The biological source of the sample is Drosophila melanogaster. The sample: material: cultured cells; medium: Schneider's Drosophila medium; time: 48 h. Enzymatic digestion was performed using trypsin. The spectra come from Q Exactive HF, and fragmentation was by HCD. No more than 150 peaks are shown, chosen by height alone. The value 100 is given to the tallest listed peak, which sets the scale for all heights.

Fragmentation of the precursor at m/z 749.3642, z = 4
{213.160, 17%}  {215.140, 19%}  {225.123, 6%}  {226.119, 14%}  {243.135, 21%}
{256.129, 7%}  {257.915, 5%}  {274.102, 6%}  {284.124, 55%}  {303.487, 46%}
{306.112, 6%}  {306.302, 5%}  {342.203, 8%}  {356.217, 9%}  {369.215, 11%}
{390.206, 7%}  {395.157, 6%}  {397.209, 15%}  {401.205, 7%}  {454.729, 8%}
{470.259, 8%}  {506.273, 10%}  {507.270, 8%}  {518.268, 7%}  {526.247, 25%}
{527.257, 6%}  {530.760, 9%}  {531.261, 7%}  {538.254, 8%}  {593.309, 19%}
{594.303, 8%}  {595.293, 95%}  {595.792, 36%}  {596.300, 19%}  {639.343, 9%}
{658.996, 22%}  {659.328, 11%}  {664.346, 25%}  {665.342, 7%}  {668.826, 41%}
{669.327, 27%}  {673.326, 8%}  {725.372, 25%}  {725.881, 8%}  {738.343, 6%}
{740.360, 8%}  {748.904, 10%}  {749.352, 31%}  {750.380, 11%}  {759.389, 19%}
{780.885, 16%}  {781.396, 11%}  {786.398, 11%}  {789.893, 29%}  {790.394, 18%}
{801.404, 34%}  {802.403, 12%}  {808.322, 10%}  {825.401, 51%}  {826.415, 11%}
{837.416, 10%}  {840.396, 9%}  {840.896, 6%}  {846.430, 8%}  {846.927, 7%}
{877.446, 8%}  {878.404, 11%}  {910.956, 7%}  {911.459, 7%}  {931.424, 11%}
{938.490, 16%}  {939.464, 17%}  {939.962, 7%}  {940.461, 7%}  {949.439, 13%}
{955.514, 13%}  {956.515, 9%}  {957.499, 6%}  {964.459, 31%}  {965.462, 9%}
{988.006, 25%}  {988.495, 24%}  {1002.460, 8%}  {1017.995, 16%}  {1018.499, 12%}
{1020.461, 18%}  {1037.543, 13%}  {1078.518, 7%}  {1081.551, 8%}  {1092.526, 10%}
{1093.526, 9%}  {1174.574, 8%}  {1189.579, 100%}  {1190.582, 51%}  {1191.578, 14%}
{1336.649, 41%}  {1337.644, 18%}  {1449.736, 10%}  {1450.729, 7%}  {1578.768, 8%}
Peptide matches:
#1 VLW[Trp->Kynurenin]DSEGSAAPGEIEIFPQYHASPFSR | strong
Elemental formula: C136H196N34O43
Calculated mass: 2993.4196 Da
Precursor mass error: +2.7 ppm
Share of listed intensity explained: 67%
Bond coverage: 18 of 26
From protein: Hsc70Cb, isoform G (Hsp110, M9MSL3)
Position in protein: 401-427
Protein's organism: Drosophila melanogaster
Residues whose order the peaks leave open: V1-L2, W3-D4, S5-S8, P24-R27
Assignments: 213.160 b2, 215.140 internal EI-CO, 225.123 internal EI-H2O, 226.119 internal PQ, 243.135 internal EI, 256.129 internal ASP, 274.102 internal SEG, 284.124 internal PGE, 306.112 internal W[Trp->Kynurenin]D, 356.217 internal IEI, 390.206 internal EIF, 397.209 internal PGEI, 401.205 y7++, 506.273 y4, 518.268 b4, 538.254 y9-NH3++, 593.309 y5, 595.293 y10++, 595.792 y10++ isotope, 658.996 y17+++, 659.328 y17+++ isotope, 664.346 y6, 668.826 y11++, 669.327 y11++ isotope, 725.372 y12++, 725.881 y12++ isotope, 780.885 y13-H2O++, 789.893 y13++, 790.394 y13++ isotope, 801.404 y7, 802.403 y7 isotope, 837.416 y14-H2O++, 846.430 y14++, 846.927 y14++ isotope, 878.404 b8, 910.956 y15++, 911.459 y15++ isotope, 931.424 b9-H2O, 939.464 y16++, 939.962 y16++ isotope, 940.461 y16++ 2nd isotope, 949.439 b9, 964.459 y8, 965.462 y8 isotope, 988.006 y17++, 1002.460 b10-H2O, 1020.461 b10, 1092.526 y9, 1093.526 y9 isotope, 1189.579 y10, 1190.582 y10 isotope, 1191.578 y10 2nd isotope, 1336.649 y11, 1337.644 y11 isotope, 1449.736 y12, 1450.729 y12 isotope, 1578.768 y13